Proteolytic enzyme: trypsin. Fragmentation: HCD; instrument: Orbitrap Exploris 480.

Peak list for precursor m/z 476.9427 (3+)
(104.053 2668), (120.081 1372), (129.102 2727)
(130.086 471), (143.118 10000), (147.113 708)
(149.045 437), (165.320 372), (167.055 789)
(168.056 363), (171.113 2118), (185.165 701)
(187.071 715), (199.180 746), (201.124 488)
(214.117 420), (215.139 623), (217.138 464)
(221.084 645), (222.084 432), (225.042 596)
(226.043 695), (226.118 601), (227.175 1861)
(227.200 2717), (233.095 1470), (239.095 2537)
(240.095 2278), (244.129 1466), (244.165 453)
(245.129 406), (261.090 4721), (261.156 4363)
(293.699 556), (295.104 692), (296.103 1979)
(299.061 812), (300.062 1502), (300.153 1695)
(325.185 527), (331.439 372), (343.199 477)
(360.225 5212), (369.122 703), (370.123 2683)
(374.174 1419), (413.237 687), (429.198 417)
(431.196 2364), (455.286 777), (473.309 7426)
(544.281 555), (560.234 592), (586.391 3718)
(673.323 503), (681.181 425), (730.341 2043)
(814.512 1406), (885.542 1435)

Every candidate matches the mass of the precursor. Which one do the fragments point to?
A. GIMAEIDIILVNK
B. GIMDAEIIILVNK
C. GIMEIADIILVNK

C

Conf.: 99%
Fragment matches:
| m/z | ion |
|---|---|
| 147.11 | y1 |
| 261.16 | y2 |
| 360.23 | y3 |
| 473.31 | y4 |
| 586.39 | y5 |
| 293.70 | y5²⁺ |
| 814.51 | y7 |
| 885.54 | y8 |
| 171.11 | b2 |
| 431.20 | b4 |
| 544.28 | b5 |
| 730.34 | b7 |
| 129.10 | y1-H2O |
| 130.09 | y1-NH3 |
| 244.13 | y2-NH3 |
| 343.20 | y3-NH3 |
| 143.12 | a2 |
| 187.07 | AD internal |
| 199.18 | II-CO internal |
| 214.12 | VN internal |
| 227.18 | II internal |
| 233.10 | ME-CO internal |
| 261.09 | ME internal |
| 300.15 | IAD internal |
| 374.17 | IME internal |
| 413.24 | IADI internal |
| 429.20 | EIAD internal |
| 455.29 | DIIL internal |
| 104.05 | M immonium |